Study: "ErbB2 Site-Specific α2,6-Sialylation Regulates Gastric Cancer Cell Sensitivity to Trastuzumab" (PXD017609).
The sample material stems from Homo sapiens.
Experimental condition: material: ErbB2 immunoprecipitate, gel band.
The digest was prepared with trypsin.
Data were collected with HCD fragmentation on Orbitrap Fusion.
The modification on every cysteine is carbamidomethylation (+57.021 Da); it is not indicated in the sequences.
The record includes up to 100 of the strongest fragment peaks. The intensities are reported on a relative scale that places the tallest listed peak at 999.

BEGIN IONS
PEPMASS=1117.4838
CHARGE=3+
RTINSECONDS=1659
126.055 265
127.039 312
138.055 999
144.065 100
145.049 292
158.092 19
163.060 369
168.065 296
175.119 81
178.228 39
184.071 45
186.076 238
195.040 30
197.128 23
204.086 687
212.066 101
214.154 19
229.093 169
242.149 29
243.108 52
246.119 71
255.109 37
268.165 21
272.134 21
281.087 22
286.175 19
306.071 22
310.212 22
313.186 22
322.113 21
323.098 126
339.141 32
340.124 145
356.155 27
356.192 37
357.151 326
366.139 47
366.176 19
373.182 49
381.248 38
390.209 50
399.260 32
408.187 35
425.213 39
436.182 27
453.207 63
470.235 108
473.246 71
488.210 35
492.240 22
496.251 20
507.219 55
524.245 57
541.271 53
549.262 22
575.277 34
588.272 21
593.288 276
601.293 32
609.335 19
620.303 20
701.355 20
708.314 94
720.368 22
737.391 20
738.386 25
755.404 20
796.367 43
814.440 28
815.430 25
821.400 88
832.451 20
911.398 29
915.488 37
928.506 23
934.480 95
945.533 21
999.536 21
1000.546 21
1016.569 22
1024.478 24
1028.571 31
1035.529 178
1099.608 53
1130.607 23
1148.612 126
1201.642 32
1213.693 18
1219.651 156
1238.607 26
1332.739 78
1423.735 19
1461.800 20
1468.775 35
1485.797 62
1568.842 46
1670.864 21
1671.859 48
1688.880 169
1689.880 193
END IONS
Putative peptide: NNQLALTLIDTN[+1864.6342]R (fairly high, 90%)
Molecular formula: C132H224N22O77; Error: +0.2 ppm; Backbone bonds with an ion: 8 of 12; Protein: Receptor tyrosine-protein kinase erbB-2 (ERBB2, P04626); Species: Homo sapiens; Residues the ladder does not order: L8-D10, T11-N12
Fragment ions:
  138.055 HexNAc fragment oxonium
  144.065 HexNAc fragment oxonium
  158.092 y1-17
  168.065 HexNAc-2H2O oxonium
  175.119 y1
  186.076 HexNAc-H2O oxonium
  204.086 HexNAc oxonium
  212.066 b2-17
  214.154 internal QL-28
  229.093 b2
  242.149 internal QL
  243.108 internal NQ
  268.165 internal ALT-18
  272.134 y2-17
  286.175 internal ALT
  313.186 internal QLA
  339.141 b3-18
  340.124 b3-17
  356.192 internal NQL
  357.151 b3
  366.139 HexHexNAc oxonium
  373.182 y3-17
  390.209 y3
  399.260 internal LALT
  453.207 b4-17
  470.235 b4
  488.210 y4-17
  524.245 b5-17
  541.271 b5
  601.293 y5-17
  737.391 b7-18
  755.404 b7
  814.440 y7-18
  815.430 y7-17
  832.451 y7
  928.506 y8-17
  945.533 y8
  999.536 y9-17
  1000.546 y9-17 isotope
  1016.569 y9
  1485.797 Y0
  1688.880 Y1
  1689.880 Y1 isotope